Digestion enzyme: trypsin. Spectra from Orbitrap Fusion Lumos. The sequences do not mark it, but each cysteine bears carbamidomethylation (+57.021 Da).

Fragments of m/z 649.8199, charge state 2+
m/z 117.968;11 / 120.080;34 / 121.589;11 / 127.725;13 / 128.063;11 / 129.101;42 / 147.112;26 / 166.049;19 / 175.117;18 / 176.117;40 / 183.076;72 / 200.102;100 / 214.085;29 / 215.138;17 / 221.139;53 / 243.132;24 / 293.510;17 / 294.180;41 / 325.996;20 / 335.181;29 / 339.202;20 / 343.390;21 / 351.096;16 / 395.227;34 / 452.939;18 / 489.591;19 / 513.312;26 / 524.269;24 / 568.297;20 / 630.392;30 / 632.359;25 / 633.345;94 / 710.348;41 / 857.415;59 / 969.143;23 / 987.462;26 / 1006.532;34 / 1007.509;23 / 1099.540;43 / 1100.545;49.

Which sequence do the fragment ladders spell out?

Precursor m/z 649.8199, charge 2+, neutral mass 1297.625 Da.

y ladder from the C-terminus, baseline water + proton = 19.018:
y1 147.112: +128.094 = K
y2 294.180: +147.068 = F
y3 395.227: +101.047 = T
y4 524.269: +129.042 = E
y5 710.348: +186.079 = W
y6 857.415: +147.067 = F
y8 1099.540: +242.125 = a gap (could be E + L/I, or K + N, in either order)
Delta mass, final y ion to intact peptide (MH+): 199.09 = a gap (could be A + Q, in either order)

So far the sequence reads (199.09 Da)(242.125 Da)FWETFK, with masses in place of the unread parts.

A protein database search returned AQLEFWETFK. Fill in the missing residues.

199.09 Da is AQ, whose residues add up to 199.096.
242.125 Da is LE, whose residues add up to 242.127.
Peptide mass: 1297.634 Da (calculated).

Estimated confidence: 0.99
Interpreted peaks:
m/z 120.080: imm. F
m/z 129.101: y1-H2O
m/z 147.112: y1
m/z 183.076: b2-NH3
m/z 200.102: b2
m/z 294.180: y2
m/z 395.227: y3
m/z 524.269: y4
m/z 710.348: y5
m/z 857.415: y6
m/z 1099.540: y8
m/z 1100.545: y8 iso1